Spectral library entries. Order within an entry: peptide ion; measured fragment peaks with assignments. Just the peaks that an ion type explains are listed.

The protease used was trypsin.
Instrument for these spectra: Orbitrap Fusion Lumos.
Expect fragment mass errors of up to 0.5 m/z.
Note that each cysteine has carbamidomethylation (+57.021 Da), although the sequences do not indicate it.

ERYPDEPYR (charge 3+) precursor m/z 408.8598
175.1 15 y1
218.2 23 y3^2
268.2 11 b2-H2O
286.2 12 b2
321.2 6 y2-NH3
338.3 27 y2
418.3 12 y3-NH3
421.3 8 a3
431.3 41 b3-H2O
435.3 100 y3
449.2 30 b3
546.3 23 b4
548.5 4 y8^2
564.3 16 y4
643.3 36 b5-H2O
661.3 74 b5
679.3 9 y5
772.4 7 b6-H2O
790.4 9 b6
Certainty: almost certain

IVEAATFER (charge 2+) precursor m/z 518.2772
185.1 20 a2
213.1 11 b2
342.2 3 b3
451.3 4 y3
452.4 1 y3 13C
552.3 6 y4
623.3 13 y5
676.4 2 y6-H2O
694.4 30 y6
805.5 8 y7-H2O
806.6 1 y7-H2O 13C
823.4 100 y7
922.5 17 y8
Certainty: almost certain

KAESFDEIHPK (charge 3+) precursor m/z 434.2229
226.2 18 y2-H2O
244.3 64 y2
312.3 24 y5^2
329.3 20 b3
381.2 80 y3
404.5 37 b7^2
416.2 100 b4
417.2 37 b4 13C
494.4 37 y4
529.5 25 b9^2
563.3 28 b5
586.8 19 y10^2
623.4 54 y5
678.4 49 b6
738.4 99 y6
807.5 27 b7
885.6 19 y7
920.5 21 b8
972.5 27 y8
Certainty: almost certain

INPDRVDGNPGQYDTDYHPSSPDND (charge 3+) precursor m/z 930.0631
460.3 18 y4
678.4 14 b6-NH3
719.1 57 b19^3
731.3 40 y7
748.1 26 b20^3
754.5 29 y13-H2O^2
771.4 16 b14^2
810.4 31 b7
851.5 21 y8-NH3
868.5 29 y8
904.6 12 y16^2
964.6 22 b9-NH3
981.6 100 b9
1031.5 21 y9
1118.6 19 b11-NH3
1135.7 28 b11
1229.6 17 y11-H2O
1247.6 16 y11
1263.7 25 b12
1281.2 42 y23^2
1362.6 28 y12
1525.7 33 y13
Certainty: almost certain

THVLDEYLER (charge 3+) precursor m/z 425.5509
175.2 18 y1
209.2 7 y3^2
239.2 26 b2
287.2 6 y2-NH3
304.2 33 y2
417.3 100 y3
451.3 11 b4
566.3 36 b5
580.4 44 y4
677.4 12 b6-H2O
695.4 47 b6
709.4 6 y5
858.5 9 b7
Certainty: almost certain

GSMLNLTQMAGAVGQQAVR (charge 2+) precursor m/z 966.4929
258.0 10 b3-H2O
276.2 7 b3
345.2 5 y3
486.2 9 b5-NH3
503.3 5 b5
598.4 5 b6-H2O
599.3 11 b6-NH3
616.3 7 b6
641.4 8 y6-NH3
658.4 44 y6
689.5 5 a7
700.3 12 b7-NH3
757.5 23 y7
828.5 22 y8 or b8-NH3
868.6 13 y9-NH3
885.5 68 y9
956.6 78 y10
1087.6 77 y11
1198.7 14 y12-NH3
1215.7 67 y12
1298.8 9 y13-H2O
1316.8 100 y13
1411.8 5 y14-H2O
1429.9 32 y14
1526.9 7 y15-NH3
1544.0 37 y15
Certainty: almost certain